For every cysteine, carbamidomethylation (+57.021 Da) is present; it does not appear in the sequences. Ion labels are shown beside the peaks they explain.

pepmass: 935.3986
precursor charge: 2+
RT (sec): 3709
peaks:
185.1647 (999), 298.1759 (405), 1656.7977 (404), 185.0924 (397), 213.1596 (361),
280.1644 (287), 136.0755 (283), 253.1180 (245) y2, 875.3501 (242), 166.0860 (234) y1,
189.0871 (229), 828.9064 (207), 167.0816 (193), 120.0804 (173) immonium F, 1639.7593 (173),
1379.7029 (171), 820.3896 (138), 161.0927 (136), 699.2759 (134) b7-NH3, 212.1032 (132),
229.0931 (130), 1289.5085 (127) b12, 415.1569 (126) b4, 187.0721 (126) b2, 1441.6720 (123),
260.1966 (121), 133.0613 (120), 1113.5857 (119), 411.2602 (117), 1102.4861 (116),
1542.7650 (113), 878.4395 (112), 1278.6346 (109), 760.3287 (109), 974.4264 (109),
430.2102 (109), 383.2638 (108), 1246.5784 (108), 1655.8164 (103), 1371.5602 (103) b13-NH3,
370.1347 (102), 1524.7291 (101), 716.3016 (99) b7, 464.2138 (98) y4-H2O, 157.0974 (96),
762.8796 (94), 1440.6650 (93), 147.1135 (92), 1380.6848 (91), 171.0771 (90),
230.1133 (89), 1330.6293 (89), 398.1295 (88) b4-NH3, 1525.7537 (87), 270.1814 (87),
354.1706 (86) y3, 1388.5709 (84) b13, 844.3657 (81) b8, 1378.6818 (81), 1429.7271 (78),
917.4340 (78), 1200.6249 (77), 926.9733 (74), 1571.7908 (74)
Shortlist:
  GENNPGFQNTDDVQTSF | 99%
Mods: none; Elemental formula: C78H112N22O32; Matched intensity: 18%; Cleavages seen: 9 of 16; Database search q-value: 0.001; Protein: Angiotensin-converting enzyme 2 (ACE2, Q9BYF1); Position in protein: 789-805; Organism: Homo sapiens; Observed mass: 1868.783 Da

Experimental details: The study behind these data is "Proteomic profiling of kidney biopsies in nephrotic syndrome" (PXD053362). Sample from Homo sapiens. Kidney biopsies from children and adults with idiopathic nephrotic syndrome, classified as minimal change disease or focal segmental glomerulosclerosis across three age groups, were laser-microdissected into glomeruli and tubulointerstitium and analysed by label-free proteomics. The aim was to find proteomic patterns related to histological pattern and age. Conditions of this sample: material: laser-microdissected kidney biopsy tissue (FFPE); clinical group: idiopathic nephrotic syndrome. The protease here was trypsin. MS2 spectra: HCD, acquired on Orbitrap Exploris 480.